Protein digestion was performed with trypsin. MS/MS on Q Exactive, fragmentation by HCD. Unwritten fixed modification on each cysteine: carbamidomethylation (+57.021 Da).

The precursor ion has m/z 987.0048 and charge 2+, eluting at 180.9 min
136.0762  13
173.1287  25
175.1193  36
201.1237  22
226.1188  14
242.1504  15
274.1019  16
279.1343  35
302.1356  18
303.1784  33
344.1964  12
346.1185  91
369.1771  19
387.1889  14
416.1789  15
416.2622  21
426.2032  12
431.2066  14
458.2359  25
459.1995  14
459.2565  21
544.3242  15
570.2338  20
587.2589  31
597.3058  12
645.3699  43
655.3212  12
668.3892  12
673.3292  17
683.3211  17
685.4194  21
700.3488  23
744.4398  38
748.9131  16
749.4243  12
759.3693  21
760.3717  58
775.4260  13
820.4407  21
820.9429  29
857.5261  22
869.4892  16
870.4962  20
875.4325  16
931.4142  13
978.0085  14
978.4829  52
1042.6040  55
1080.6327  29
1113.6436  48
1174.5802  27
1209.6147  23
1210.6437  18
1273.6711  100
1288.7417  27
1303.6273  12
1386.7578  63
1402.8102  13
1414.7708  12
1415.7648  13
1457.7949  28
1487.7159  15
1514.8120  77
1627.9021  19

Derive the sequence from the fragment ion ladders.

Precursor m/z 987.0048 at 2+ works out to 1971.995 Da neutral mass.

y ladder from the C-terminus, baseline water + proton = 19.018:
y1 175.1193: +156.1015 = R
y(n) 303.1784: +128.0591 = perhaps Q, or A + G (order unknown)
y(n) 416.2622: +113.0838 = L/I
y(n) 544.3242: +128.0620 = Q
y(n) 645.3699: +101.0457 = T
y(n) 744.4398: +99.0699 = V
y(n) 857.5261: +113.0863 = L/I
y(n) 1042.6040: +185.0779 = perhaps A + N, or G + Q (order unknown)
y(n) 1113.6436: +71.0396 = A
y(n) 1273.6711: +160.0275 = C(+57.02)
y(n) 1386.7578: +113.0867 = L/I
y(n) 1457.7949: +71.0371 = A
y(n) 1514.8120: +57.0171 = G
y(n) 1627.9021: +113.0901 = L/I
Going from the last y ion to the whole peptide (MH+): 345.10 = residues left unassigned

Start at 1.007 (a proton) and follow the b series from the N-terminus:
b(n) 346.1185: +345.1112 = residues left unassigned
b(n) 459.1995: +113.0810 = L/I
b(n) 587.2589: +128.0594 = perhaps Q, or A + G (order unknown)
b(n) 700.3488: +113.0899 = L/I
b(n) 931.4142: +231.0654 = perhaps A + C(+57.02) (order unknown)

Sequence with mass gaps: [gap 345.1112]LGALCA[gap 185.0779]LVTQL[gap 128.0591]R. Mass does not tell L from I, so L stands for either.

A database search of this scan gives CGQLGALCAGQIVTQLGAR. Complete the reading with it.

C[Carbamidomethyl]GQ accounts for the 345.1112 gap (calc. 345.111).
GQ accounts for the 185.0779 gap (calc. 185.080).
GA accounts for the 128.0591 gap (calc. 128.059).
The peptide's calculated mass is 1971.998 Da.

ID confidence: almost certain
Marked peaks:
1273.6711: y12
346.1185: b3
1514.8120: y15
1386.7578: y13
1042.6040: y10
1113.6436: y11
645.3699: y6
744.4398: y7
175.1193: y1
303.1784: y3
587.2589: b6
1457.7949: y14
173.1287: int(VT-CO)
700.3488: b7
201.1237: int(VT)
857.5261: y8
416.2622: y4
570.2338: b6-NH3
1627.9021: y16
683.3211: b7-NH3
748.9131: y15-H2O++
544.3242: y5
242.1504: int(QL)
431.2066: a4
978.0085: parent-H2O++
459.1995: b4
931.4142: b9